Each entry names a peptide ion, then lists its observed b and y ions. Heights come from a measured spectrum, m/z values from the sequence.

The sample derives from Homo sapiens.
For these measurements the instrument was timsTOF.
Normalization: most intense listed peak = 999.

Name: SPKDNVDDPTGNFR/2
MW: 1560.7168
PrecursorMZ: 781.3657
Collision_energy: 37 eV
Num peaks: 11
313.1870 814 b3
428.2140 577 b4
542.2569 556 b5
641.3253 700 b6
691.3522 999 y6
756.3522 463 b7
806.3792 494 y7
871.3792 896 b8
921.4061 299 y8
1020.4745 865 y9
1249.5443 566 y11

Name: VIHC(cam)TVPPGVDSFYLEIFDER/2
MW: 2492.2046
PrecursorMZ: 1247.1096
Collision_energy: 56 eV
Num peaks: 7
350.2187 999 b3
419.1885 430 y3
510.2493 81 b4
611.2970 796 b5
710.3654 439 b6
808.3835 552 y6
961.4924 366 b9

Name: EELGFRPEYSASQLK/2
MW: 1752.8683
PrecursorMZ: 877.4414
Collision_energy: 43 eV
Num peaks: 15
372.1765 208 b3
429.1980 275 b4
475.2875 999 y4
546.3246 229 y5
732.3675 370 b6
796.4199 587 y7
925.4625 246 y8
958.4629 233 b8
1022.5153 175 y9
1121.5262 225 b9
1208.5582 154 b10
1279.5953 395 b11
1366.6273 333 b12
1382.7063 50 y12
1494.6859 171 b13

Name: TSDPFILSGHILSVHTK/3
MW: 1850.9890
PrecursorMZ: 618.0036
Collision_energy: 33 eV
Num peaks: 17
304.1139 471 b3
385.2194 187 y3
484.2878 73 y4
496.2878 731 y9 2+
539.8038 999 y10 2+
571.3198 398 y5
596.3458 804 y11 2+
652.8879 682 y12 2+
684.4039 650 y6
726.4221 520 y13 2+
774.9485 658 y14 2+
797.4880 309 y7
832.4620 374 y15 2+
934.5469 528 y8
991.5684 73 y9
1078.6003 755 y10
1191.6844 634 y11

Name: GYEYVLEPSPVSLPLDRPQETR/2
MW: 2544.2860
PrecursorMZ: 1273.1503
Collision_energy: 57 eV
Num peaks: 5
513.1980 552 b4
612.2664 904 b5
630.3206 951 y5
786.4217 647 y6
1135.5306 999 b10

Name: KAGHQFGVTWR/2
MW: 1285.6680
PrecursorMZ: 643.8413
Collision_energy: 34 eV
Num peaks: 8
394.2197 591 b4
561.3143 999 y4
618.3358 775 y5
726.3682 855 b7
765.4042 711 y6
893.4628 471 y7
1030.5217 304 y8
1087.5432 456 y9